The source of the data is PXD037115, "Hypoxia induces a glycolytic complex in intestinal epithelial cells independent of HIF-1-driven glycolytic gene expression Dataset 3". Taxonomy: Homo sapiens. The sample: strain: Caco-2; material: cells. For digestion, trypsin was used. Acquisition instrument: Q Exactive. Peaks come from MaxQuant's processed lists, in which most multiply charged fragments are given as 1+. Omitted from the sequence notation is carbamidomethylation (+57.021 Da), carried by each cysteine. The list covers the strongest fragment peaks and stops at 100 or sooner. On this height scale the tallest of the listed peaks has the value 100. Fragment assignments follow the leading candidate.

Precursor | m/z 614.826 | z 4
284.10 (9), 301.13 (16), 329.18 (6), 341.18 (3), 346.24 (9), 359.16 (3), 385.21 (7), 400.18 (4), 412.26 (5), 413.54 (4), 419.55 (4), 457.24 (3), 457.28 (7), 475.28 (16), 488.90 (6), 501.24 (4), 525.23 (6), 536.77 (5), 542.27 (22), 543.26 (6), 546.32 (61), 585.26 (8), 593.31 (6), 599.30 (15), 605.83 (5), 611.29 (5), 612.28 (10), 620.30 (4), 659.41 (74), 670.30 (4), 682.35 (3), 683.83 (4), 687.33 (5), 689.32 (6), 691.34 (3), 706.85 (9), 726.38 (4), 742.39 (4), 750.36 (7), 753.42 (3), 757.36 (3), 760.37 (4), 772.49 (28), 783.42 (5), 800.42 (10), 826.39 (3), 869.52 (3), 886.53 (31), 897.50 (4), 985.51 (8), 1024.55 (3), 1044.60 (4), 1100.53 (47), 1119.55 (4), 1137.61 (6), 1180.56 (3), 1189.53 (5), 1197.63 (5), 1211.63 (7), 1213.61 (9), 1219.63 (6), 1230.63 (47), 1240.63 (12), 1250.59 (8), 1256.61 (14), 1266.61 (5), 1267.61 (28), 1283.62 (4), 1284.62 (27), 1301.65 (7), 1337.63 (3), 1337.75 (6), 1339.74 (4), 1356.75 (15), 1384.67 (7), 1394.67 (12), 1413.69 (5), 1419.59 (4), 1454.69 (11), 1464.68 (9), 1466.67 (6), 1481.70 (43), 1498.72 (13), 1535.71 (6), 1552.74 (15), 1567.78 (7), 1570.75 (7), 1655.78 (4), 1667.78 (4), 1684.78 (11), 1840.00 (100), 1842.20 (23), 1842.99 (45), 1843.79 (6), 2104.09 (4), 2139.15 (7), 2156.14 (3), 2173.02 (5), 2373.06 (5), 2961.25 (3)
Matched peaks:
301.13	b3-18
329.18	internal EAK
346.24	y3
359.16	internal KDD
400.18	internal PSQS
412.26	internal ANLL
457.28	y4-18
475.28	y4
542.27	b5-18
543.26	b5-17
546.32	y5
585.26	internal PSQSAN
599.30	b11^2+
611.29	b6-18
612.28	b6-17
659.41	y6
706.85	b13^2+
742.39	b7
750.36	b14^2+
772.49	y7
886.53	y8
985.51	b9
1044.60	y10
1100.53	b10
1180.56	b11-17
1266.61	b12-18
1284.62	b12
1356.75	y13
1394.67	b13-18
1481.70	b14-18
1552.74	b15-18
1570.75	b15
1667.78	b16-17
1684.78	b16
Candidates, best first:
1. NGFIQS[Dehydrated]LKDDPSQSANLLAEAKK, probability 30%
Measured neutral mass: 2455.275 Da